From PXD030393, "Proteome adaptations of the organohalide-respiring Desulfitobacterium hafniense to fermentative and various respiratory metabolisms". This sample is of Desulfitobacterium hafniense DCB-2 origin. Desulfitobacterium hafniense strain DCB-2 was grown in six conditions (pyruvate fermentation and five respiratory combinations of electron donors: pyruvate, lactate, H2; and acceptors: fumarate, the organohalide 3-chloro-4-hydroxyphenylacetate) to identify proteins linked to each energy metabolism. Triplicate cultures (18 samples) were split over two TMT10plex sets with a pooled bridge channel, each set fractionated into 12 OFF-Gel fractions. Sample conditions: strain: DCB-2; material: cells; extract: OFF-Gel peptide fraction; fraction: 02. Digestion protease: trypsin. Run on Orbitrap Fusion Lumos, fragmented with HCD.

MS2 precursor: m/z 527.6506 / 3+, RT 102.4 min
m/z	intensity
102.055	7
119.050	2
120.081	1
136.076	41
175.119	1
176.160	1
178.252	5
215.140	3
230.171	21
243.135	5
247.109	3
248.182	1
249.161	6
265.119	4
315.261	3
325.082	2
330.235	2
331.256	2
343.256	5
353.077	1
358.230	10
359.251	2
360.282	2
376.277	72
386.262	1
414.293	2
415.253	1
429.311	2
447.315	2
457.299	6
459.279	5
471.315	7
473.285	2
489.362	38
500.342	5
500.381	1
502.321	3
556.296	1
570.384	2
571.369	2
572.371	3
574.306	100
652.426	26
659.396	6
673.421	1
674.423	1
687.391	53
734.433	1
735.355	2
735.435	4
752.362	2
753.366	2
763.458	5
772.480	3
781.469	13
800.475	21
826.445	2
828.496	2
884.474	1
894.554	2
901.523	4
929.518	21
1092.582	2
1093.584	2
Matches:
1) [TMT6plex]-QTDILEYIK[TMT6plex] (0.99)
Molecular formula: C67[13C]8H123N13[15N]2O21
Precursor mass error: +4.6 ppm
Cleavages seen: 8 of 8
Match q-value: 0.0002
Source protein: LexA repressor (lexA, B8FWD3)
Organism: Desulfitobacterium hafniense
Identified fragments:
102.055	7	E immonium
119.050	2	?
120.081	1	?
136.076	41	Y immonium
175.119	1	?
176.160	1	?
178.252	5	?
215.140	3	int(LE-CO)
230.171	21	whole tag
243.135	5	int(LE)
247.109	3	?
248.182	1	?
249.161	6	?
265.119	4	?
315.261	3	?
325.082	2	?
330.235	2	a1
331.256	2	?
343.256	5	?
353.077	1	?
358.230	10	b1
359.251	2	y1-NH3
360.282	2	?
376.277	72	y1
386.262	1	?
414.293	2	?
415.253	1	?
429.311	2	?
447.315	2	?
457.299	6	?
459.279	5	b2
471.315	7	?
473.285	2	?
489.362	38	y2
500.342	5	?
500.381	1	?
502.321	3	?
556.296	1	b3-H2O
570.384	2	?
571.369	2	?
572.371	3	?
574.306	100	b3
652.426	26	y3
659.396	6	a4
673.421	1	?
674.423	1	?
687.391	53	b4
734.433	1	?
735.355	2	?
735.435	4	?
752.362	2	?
753.366	2	?
763.458	5	y4-H2O
772.480	3	a5
781.469	13	y4
800.475	21	b5
826.445	2	?
828.496	2	?
884.474	1	?
894.554	2	y5
901.523	4	a6
929.518	21	b6
1092.582	2	b7
1093.584	2	b7 13C